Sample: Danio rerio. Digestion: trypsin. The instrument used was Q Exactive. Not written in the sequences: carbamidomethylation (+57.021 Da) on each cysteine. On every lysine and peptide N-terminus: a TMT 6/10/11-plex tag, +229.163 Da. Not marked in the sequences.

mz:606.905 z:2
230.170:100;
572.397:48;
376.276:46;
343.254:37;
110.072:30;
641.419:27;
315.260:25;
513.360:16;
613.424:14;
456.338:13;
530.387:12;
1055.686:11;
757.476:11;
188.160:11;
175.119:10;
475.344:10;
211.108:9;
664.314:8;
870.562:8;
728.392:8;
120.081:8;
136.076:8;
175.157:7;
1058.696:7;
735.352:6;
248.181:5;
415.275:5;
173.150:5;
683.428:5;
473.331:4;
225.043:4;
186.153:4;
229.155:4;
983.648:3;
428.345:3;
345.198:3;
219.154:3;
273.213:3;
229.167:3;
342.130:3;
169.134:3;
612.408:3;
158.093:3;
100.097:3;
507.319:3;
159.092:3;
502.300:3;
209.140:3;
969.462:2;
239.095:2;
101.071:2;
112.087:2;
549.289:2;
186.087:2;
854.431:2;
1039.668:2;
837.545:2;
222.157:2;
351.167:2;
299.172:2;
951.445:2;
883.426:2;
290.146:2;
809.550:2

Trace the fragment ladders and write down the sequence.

The 2+ precursor ion, m/z 606.905, has neutral mass 1211.795 Da.

y-ion series, C-terminus onward, starting at 19.018 (water plus a proton):
y1 376.276: +357.258 = K(+229.16)
y2 475.344: +99.068 = V
y3 572.397: +97.053 = P
y5 757.476: +185.079 = perhaps A + N, or G + Q (order unknown)
y6 870.562: +113.086 = L/I
Spacing between the final y ion and MH+: 342.24 = L/I with the terminal +229.16

b ladder, read from the N-terminal end, beginning with a proton (1.007):
b1 343.254: +342.247 = L/I with the terminal +229.16
b2 456.338: +113.084 = L/I
b3 513.360: +57.022 = G
b4 641.419: +128.059 = Q
b6 837.545: +196.126 = perhaps P + V (order unknown)
What remains between the final b ion and the whole peptide (MH+, less water)? 357.25 = K(+229.16)

Spectrum assigned to LLGQPVK (calc. 1211.801 Da). Telling L from I takes more than these masses.

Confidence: near certain
Interpreted peaks: y1 376.276, y2 475.344, y3 572.397, y5 757.476, y6 870.562, b1 343.254, b2 456.338, b3 513.360, b4 641.419, b6 837.545, y4-NH3 683.428, a1 315.260, a2 428.345, a4 613.424, a6 809.550, int(GQ-CO) 158.093, int(GQ) 186.087, int(LGQ) 299.172, imm(Q) 101.071, intact tag 230.170